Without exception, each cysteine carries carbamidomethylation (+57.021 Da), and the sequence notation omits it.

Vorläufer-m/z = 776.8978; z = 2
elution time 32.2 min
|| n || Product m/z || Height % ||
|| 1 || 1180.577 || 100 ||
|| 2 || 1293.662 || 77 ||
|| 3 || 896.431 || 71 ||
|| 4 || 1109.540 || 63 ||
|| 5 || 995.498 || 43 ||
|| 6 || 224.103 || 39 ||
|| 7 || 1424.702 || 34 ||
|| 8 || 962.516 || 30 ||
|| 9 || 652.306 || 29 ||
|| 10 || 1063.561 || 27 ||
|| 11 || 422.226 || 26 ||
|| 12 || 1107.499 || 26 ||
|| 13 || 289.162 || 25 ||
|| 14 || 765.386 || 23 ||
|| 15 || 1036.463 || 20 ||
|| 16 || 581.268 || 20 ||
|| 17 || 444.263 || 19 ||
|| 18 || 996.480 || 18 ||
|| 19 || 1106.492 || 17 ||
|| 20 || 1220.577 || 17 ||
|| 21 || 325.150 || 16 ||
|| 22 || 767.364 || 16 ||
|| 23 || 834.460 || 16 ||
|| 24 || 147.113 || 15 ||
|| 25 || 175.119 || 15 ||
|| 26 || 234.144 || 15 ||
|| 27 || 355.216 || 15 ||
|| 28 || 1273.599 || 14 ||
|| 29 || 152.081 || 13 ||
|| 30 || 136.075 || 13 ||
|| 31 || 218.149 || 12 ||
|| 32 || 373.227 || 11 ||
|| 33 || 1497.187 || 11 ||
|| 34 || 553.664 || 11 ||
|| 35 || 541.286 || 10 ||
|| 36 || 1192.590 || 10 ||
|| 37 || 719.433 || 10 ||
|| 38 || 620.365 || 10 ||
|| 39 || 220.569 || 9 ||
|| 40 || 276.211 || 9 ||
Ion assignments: y1 +R = 175.119, y2 +N = 289.162, y4 +YE = 581.268, y5 +A = 652.306, y6 +L = 765.386, y7 +M = 896.431, y8 +V = 995.498, y9 +N = 1109.540, y10 +A = 1180.577, y11 +I = 1293.662, y12 +M = 1424.702, b3 +KMI = 373.227, b4 +A = 444.263, b3-H2O = 355.216, b5-NH3 = 541.286, imm(Y) = 136.075
Sequence: KMIANVMLAYENR - 90%
Elemental formula: C67H113N19O19S2 | Calculated monoisotopic mass: 1551.7902 Da | Intensity explained: 58% | Cleavages seen: 11 of 12 | Precursor neutral mass: 1551.781 Da

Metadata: The sample derives from Flavobacterium johnsoniae UW101. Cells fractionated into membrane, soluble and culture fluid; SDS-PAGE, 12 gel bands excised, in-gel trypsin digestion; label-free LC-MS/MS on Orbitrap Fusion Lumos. Conditions of this sample: strain: UW101; extract: SDS-PAGE gel bands, trypsin digest. Enzyme: trypsin. Instrument | Orbitrap Fusion Lumos.